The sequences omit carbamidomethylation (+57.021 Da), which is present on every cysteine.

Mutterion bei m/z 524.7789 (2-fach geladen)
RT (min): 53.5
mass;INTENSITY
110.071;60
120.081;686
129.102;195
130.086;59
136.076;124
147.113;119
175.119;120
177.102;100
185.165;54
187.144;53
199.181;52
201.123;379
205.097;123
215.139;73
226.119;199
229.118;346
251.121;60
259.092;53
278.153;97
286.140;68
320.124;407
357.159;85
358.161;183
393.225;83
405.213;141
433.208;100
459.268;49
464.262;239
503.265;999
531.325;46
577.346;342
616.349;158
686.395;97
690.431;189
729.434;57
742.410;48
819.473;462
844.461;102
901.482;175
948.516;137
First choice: FGDLIPQMK [confident, 99%]
Modifications: none
Elemental formula: C48H77N11O13S
Theoretical neutral mass: 1047.5423 Da
Mass error: +0.9 ppm
Intensity explained: 54%
Backbone bonds with an ion: 7 of 8
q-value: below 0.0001
Protein: Carboxynorspermidine/carboxyspermidine decarboxylase (SMUL_2978, A0AA86APA9)
Taxon: Sulfurospirillum multivorans
Assignments: immonium F at 120.081, y1-H2O at 129.102, y1-NH3 at 130.086, y1 at 147.113, a2 at 177.102, b2 at 205.097, int. PQ at 226.119, y2 at 278.153, int. GDL at 286.140, b3 at 320.124, int. PQM at 357.159, a4 at 405.213, b4 at 433.208, y4 at 503.265, y5 at 616.349, y6 at 729.434, y7 at 844.461, y8 at 901.482
Further peaks fit a co-eluting peptide: VEEILAFAR [z=2] - y1 at 175.119, b2 at 229.118, b3 at 358.161, y3 at 393.225, y4 at 464.262, y5 at 577.346, y6 at 690.431, y7 at 819.473, y8 at 948.516

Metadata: Species listed for the study: Sulfurospirillum multivorans and Sulfurospirillum cavolei NBRC 109482. Conditions of this sample: material: cells; extract: crude extract, short SDS gel cleanup. Proteolysis was carried out with trypsin. Instrument = Orbitrap Fusion; fragmentation = HCD.